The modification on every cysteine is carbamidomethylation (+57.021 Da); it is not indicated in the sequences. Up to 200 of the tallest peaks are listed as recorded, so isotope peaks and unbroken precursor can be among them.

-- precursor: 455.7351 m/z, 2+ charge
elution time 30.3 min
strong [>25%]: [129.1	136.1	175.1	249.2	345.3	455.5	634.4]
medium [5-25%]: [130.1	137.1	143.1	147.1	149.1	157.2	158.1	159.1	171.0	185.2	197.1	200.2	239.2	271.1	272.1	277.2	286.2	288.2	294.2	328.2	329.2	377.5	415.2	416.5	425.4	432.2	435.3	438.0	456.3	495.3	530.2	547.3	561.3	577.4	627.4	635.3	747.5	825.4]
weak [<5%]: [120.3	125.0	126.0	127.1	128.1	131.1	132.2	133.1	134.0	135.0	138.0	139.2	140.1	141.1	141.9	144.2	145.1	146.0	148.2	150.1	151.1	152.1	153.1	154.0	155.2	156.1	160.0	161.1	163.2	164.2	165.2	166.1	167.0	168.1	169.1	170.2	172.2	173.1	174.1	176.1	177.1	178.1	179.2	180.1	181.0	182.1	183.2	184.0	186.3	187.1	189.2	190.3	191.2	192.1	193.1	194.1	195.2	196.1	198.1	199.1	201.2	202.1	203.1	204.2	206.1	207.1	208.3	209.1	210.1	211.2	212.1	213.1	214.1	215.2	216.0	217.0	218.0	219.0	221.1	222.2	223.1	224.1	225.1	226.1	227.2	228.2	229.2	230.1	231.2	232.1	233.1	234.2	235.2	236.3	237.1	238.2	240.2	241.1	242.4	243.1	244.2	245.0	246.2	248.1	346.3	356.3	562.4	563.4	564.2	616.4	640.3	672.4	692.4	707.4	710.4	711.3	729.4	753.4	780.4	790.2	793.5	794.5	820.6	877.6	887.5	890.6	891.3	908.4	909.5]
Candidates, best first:
1) YLSSDGLR	99%
PTMs: none
Elemental formula: C39H63N11O14
Calculated monoisotopic mass: 909.4556 Da
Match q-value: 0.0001
Protein: Aminoglycoside phosphotransferase (MSMEG_0270, A0QP47)
Protein positions: 325-332
Protein's organism: Mycolicibacterium smegmatis
Neutral mass: 909.456 Da
Fragment ions:
- 157.2: y1-H2O
- 175.1: y1
- 249.2: a2
- 277.2: b2
- 288.2: y2
- 328.2: y3-NH3
- 345.3: y3
- 530.2: y5-NH3
- 547.3: y5
- 634.4: y6
- 635.3: y6 M+1
- 729.4: y7-H2O
- 747.5: y7

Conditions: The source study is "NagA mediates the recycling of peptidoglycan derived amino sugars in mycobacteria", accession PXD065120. Sampled organism(s): Mycolicibacterium smegmatis. Sample conditions: material: whole cells; medium: Middlebrook 7H9; time: mid-exponential phase (OD600 0.8); genotype: wild type. Digestion enzyme: trypsin. The spectra were recorded on Orbitrap Fusion. Fragments were measured at unit resolution, so match them within 0.5 m/z.